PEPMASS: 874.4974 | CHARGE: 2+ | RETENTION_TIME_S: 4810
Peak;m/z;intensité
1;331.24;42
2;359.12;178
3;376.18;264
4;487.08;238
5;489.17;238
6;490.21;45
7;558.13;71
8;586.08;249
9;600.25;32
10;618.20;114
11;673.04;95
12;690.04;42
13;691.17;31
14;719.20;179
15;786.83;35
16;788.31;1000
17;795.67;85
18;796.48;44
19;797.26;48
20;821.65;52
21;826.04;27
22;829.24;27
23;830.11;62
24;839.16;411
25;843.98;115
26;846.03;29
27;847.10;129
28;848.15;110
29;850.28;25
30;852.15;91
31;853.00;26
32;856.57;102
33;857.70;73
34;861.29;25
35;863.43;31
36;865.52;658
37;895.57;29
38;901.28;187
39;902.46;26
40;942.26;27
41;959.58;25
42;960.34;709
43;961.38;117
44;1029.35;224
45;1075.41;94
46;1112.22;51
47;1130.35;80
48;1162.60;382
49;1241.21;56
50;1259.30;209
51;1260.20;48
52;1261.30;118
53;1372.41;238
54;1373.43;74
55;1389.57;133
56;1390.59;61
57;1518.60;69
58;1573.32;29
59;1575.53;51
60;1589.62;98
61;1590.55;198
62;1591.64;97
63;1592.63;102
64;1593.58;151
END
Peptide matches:
1. [TMT6plex]-EQVSDLQTELK[TMT6plex] | very strong
PTMs: a TMT 6/10/11-plex tag on the N-terminus and a TMT 6/10/11-plex tag on K11; Elemental formula: C70[13C]8H132N16[15N]2O26; Calculated mass: 1746.9769 Da; Precursor mass error: +1.9 ppm; Backbone bonds with an ion: 10 of 10; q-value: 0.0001; Protein match: Serine/threonine-protein kinase LMTK2 (Lmtk2, Q3TYD6); Taxon: Mus musculus; Residues whose order the peaks leave open: none
Fragment ions: {"376.18": "y(1)", "489.17": "y(2)", "618.20": "y(3)", "719.20": "y(4)", "847.10": "y(5)", "960.34": "y(6)", "1075.41": "y(7)", "1162.60": "y(8)", "1261.30": "y(9)", "1389.57": "y(10)", "359.12": "b(1)", "487.08": "b(2)", "586.08": "b(3)", "673.04": "b(4)", "788.31": "b(5)", "901.28": "b(6)", "1029.35": "b(7)", "1130.35": "b(8)", "1259.30": "b(9)", "1372.41": "b(10)", "600.25": "y(3)-H2O", "829.24": "y(5)-H2O", "942.26": "y(6)-H2O", "558.13": "a(3)", "865.52": "parent-H2O^2+", "490.21": "y(2) isotope", "902.46": "b(6) isotope", "961.38": "y(6) isotope", "1260.20": "b(9) isotope", "1373.43": "b(10) isotope", "1390.59": "y(10) isotope"}

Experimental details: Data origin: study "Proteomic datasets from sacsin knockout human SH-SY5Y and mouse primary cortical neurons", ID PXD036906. Source organism: Mus musculus. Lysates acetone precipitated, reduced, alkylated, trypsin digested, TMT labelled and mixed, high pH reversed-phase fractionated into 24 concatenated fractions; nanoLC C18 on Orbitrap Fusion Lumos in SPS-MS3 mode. Proteolysis was carried out with trypsin. These are CID spectra. Low-resolution MS/MS; allow 0.5 m/z on fragment masses.